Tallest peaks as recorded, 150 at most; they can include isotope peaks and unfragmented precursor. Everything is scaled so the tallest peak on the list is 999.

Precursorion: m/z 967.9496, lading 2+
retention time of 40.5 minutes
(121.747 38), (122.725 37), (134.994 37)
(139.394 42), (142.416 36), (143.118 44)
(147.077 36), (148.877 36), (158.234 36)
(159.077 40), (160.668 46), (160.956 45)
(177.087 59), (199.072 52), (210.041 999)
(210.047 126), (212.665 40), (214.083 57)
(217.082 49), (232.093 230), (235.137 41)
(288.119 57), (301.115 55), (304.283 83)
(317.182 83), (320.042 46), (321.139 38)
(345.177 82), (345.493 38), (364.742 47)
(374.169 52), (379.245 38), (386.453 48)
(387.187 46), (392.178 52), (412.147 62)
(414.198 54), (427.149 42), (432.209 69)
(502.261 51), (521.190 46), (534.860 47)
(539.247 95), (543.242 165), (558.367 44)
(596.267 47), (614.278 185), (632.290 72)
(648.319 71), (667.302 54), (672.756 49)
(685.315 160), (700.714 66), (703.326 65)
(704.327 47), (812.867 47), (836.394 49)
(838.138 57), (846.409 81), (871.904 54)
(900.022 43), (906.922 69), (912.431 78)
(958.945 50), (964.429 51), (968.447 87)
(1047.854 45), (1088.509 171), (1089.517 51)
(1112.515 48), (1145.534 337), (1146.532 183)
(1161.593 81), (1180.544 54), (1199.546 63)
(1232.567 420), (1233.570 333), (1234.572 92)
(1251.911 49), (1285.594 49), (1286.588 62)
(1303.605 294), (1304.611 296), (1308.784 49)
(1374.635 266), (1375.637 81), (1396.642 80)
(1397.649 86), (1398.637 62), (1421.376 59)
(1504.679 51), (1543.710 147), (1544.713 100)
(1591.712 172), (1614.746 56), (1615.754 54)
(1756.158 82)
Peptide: SSGLSEAASGGGQHGLFAGSAS
Confidence in the match: 0.99
PTMs: none
Molecular formula: C79H123N25O32
Calculated monoisotopic mass: 1933.8766 Da
Error: +4.2 ppm
Share of listed intensity explained: 58%
Cleavages seen: 14 of 21
From protein: Zinc finger protein ZIC 3 (ZIC3, O60481)
Residues the ladder does not order: S1-G3, G11-Q13, H14-L16, A21-S22
Fragment matches: y14 = 1232.567, y13 = 1145.534, y14+i = 1233.570, y15+i = 1304.611, y15 = 1303.605, y16 = 1374.635, b3 = 232.093, b7-H2O = 614.278, y13+i = 1146.532, y12 = 1088.509, b6-H2O = 543.242, b8-H2O = 685.315, b17 = 1543.710, b17+i = 1544.713, y6 = 539.247, y14+2i = 1234.572, b16+i = 1397.649, a4 = 317.182, b4 = 345.177, y16+i = 1375.637, y9 = 846.409, b16 = 1396.642, b7 = 632.290, b5 = 432.209, b8 = 703.326, y15-NH3 = 1286.588, y2 = 177.087, internal SEA = 288.119, b3-H2O = 214.083, b18 = 1614.746, y20-H2O²⁺ = 871.904, b18+i = 1615.754, b5-H2O = 414.198, internal SE-H2O = 199.072, y5 = 392.178, y5-H2O = 374.169, y12+i = 1089.517, precursor-H2O²⁺ = 958.945, b19²⁺ = 836.394, y15-H2O = 1285.594, internal SE = 217.082, b8+i = 704.327, internal GLSE = 387.187, y2-H2O = 159.077, y4 = 321.139, a2 = 147.077

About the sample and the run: The biological source of the sample is Homo sapiens. Sample details: strain: U2OS; material: cells; method: Q Exactive HF; fraction: F3. How were the ions fragmented? By HCD.